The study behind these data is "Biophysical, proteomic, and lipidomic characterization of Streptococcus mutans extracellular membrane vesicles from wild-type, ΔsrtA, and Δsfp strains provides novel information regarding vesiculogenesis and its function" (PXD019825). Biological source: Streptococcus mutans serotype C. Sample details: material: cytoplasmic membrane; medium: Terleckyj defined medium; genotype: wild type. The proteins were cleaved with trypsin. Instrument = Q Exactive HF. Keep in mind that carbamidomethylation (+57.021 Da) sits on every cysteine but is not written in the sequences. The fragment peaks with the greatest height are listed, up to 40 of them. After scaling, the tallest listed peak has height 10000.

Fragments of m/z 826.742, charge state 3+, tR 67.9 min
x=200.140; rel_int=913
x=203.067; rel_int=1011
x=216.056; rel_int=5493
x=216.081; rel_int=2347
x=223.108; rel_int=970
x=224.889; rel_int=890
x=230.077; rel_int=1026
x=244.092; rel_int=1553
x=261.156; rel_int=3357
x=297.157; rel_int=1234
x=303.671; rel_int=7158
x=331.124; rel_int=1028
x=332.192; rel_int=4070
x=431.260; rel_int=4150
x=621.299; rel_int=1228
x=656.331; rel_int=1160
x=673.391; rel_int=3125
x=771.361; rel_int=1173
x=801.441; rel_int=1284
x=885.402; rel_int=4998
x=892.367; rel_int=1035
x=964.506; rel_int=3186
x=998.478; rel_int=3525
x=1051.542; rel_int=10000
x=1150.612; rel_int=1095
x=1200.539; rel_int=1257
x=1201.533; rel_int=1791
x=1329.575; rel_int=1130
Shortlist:
1. KLDNNADNLSDQVSYQLEVANK (confidence 0.99)
Modified residues: none
Elemental formula: C104H168N30O40
Theoretical neutral mass: 2477.2034 Da
Bonds covered: 13 of 21
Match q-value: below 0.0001
Peak identities:
x=200.140; rel_int=913; ion=?
x=203.067; rel_int=1011; ion=internal SD
x=216.056; rel_int=5493; ion=?
x=216.081; rel_int=2347; ion=?
x=223.108; rel_int=970; ion=?
x=224.889; rel_int=890; ion=?
x=230.077; rel_int=1026; ion=internal DN
x=244.092; rel_int=1553; ion=internal DQ
x=261.156; rel_int=3357; ion=y2
x=297.157; rel_int=1234; ion=?
x=303.671; rel_int=7158; ion=?
x=331.124; rel_int=1028; ion=internal SDQ
x=332.192; rel_int=4070; ion=y3
x=431.260; rel_int=4150; ion=y4
x=621.299; rel_int=1228; ion=?
x=656.331; rel_int=1160; ion=b6
x=673.391; rel_int=3125; ion=y6
x=771.361; rel_int=1173; ion=b7
x=801.441; rel_int=1284; ion=y7
x=885.402; rel_int=4998; ion=b8
x=892.367; rel_int=1035; ion=?
x=964.506; rel_int=3186; ion=y8
x=998.478; rel_int=3525; ion=b9
x=1051.542; rel_int=10000; ion=y9
x=1150.612; rel_int=1095; ion=y10
x=1200.539; rel_int=1257; ion=b11
x=1201.533; rel_int=1791; ion=b11 13C
x=1329.575; rel_int=1130; ion=?